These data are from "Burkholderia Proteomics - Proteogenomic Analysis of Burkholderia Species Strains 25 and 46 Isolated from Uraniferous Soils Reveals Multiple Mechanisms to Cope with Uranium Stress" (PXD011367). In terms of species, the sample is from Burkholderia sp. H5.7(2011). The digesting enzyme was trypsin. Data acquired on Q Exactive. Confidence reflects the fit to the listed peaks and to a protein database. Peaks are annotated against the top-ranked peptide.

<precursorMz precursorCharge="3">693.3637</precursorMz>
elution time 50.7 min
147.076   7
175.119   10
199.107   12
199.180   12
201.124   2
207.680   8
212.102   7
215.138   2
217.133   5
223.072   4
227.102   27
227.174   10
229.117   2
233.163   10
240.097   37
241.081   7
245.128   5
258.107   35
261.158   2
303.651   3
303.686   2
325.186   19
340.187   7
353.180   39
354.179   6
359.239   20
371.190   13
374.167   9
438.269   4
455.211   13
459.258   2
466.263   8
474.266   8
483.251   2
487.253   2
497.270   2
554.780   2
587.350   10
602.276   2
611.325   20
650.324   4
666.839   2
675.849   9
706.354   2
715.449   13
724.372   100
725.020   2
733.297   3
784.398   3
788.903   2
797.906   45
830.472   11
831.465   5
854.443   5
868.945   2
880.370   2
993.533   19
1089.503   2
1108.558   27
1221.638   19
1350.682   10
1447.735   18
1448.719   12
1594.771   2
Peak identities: 175.119 y1, 199.107 int(PE-28), 199.180 int(II-28), 201.124 int(ID-28), 217.133 int(FP-28), 227.102 int(PE), 227.174 int(II), 229.117 int(ID), 233.163 int(IF-28), 240.097 b2-18, 241.081 b2-17, 245.128 int(FP), 258.107 b2, 261.158 int(IF), 340.187 int(PEI), 353.180 b3-18, 359.239 y3, 371.190 b3, 374.167 int(FPE), 455.211 int(PEID), 466.263 b4-18, 474.266 y4, 487.253 int(IFPE), 497.270 y8^2, 554.780 y9^2, 587.350 y5, 611.325 y10^2, 666.839 y11-18^2, 675.849 y11^2, 715.449 y6, 724.372 y12^2, 733.297 int(PEIDYD), 788.903 y13-18^2, 797.906 y13^2, 830.472 y7, 854.443 y14^2, 993.533 y8, 1108.558 y9, 1221.638 y10, 1350.682 y11, 1447.735 y12
Leading candidate: EQIIFPEIDYDKIDALR
Probability correct: 99%
Formula: C95H148N22O30 | Cleavages seen: 14 of 16 | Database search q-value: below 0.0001 | Measured neutral mass: 2077.069 Da | Residues the ladder does not order: E1-Q2, A15-L16